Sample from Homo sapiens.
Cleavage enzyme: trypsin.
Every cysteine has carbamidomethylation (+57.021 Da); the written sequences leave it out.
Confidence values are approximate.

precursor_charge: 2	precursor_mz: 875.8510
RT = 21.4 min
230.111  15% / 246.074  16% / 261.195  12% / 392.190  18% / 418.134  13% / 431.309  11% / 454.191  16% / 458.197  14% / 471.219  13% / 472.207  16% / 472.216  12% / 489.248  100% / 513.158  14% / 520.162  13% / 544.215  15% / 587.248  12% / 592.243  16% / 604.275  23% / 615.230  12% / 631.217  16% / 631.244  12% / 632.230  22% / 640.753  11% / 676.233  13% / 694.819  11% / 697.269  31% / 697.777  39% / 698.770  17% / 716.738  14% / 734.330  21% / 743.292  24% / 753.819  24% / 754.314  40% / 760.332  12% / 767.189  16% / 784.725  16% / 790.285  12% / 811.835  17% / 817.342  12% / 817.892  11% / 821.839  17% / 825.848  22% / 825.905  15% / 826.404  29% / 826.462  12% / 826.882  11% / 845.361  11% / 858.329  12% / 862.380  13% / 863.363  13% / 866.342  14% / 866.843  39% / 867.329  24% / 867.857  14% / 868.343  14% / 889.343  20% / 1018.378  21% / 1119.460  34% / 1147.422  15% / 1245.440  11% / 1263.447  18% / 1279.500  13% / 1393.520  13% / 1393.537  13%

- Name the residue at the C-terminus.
  K, lysine.

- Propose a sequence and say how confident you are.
  * EDLNCQEEEDPMNK (near certain, 99%)

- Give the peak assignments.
  489.248  y4
754.314  y12++ iso1
866.843  p-H2O++
1119.460  y9
697.269  y11++
867.329  p-NH3++
753.819  y12++
604.275  y5
632.230  b5
1018.378  b8
889.343  b7
392.190  y3
454.191  b4-H2O
472.207  b4
1147.422  b9
1279.500  y10
1393.537  y11
472.216  y4-NH3
587.248  y5-NH3
631.244  y10-H2O++
1245.440  b10-NH3

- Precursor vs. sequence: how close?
  The expected m/z is 875.8484, making the error +3.0 ppm.

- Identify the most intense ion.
  At m/z 489.248 the ion is y4, which denotes the last 4 residues (PMNK), charge 1+.

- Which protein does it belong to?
  Eukaryotic translation initiation factor 3 subunit G (EIF3G, O75821), residues 135 to 148.

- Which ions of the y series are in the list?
  y3, y4, y5, y9, y10, y11 and y12.